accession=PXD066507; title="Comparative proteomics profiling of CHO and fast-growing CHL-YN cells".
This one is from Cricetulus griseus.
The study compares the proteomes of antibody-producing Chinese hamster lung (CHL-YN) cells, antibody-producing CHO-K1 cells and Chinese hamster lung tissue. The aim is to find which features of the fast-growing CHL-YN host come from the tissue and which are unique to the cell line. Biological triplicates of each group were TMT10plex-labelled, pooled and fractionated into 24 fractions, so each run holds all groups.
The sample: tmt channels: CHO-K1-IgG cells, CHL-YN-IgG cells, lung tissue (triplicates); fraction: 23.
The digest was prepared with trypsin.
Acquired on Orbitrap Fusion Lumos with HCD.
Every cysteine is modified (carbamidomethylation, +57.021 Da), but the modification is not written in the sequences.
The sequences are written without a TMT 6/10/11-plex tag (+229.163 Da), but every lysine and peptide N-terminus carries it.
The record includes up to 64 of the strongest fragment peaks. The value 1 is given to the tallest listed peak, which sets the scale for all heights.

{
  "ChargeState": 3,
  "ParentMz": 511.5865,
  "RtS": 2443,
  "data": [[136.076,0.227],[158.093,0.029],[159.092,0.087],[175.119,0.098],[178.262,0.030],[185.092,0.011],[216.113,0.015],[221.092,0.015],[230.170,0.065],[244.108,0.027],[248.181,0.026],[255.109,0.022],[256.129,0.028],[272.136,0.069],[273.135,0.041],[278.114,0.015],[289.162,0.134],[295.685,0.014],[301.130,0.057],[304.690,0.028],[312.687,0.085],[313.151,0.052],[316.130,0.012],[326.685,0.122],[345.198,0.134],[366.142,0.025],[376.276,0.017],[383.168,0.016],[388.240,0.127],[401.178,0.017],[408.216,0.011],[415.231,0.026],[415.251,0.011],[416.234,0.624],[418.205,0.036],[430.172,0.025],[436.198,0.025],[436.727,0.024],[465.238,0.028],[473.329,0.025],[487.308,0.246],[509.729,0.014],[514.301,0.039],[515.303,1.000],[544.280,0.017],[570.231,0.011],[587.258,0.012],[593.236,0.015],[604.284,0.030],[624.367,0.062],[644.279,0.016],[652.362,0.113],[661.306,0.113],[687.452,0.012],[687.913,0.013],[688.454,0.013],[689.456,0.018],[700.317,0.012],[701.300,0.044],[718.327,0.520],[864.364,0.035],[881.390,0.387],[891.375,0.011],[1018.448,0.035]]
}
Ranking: {"DAVHYGGWENR": "confident"}
Mods: only the fixed ones | Calculated mass: 1531.7371 Da | Mass error: +0.4 ppm | Intensity explained: 89% | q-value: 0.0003 | Precursor neutral mass: 1531.738 Da
Ion assignments:
b3 515.303
b2 416.234
y6 718.327
y7 881.390
a3 487.308
imm Y 136.076
b1 345.198
y2 289.162
a2 388.240
b4(2+) 326.685
b4 652.362
y5 661.306
y1 175.119
imm W 159.092
y2-17 272.136
tag ion 230.170
a4 624.367
internal HY 301.130
y6-17 701.300
internal HY-28 273.135
y3 418.205
y8 1018.448
y7-17 864.364
y4 604.284
y1-17 158.093
b7(2+) 465.238
internal GW 244.108
internal WEN 430.172
b6(2+) 436.727
y3-17 401.178
y5-17 644.279
internal YGG 278.114
internal GW-28 216.113
internal YG 221.092
y8(2+) 509.729
y6-18 700.317
y4-17 587.258
internal WE 316.130
b5(2+) 408.216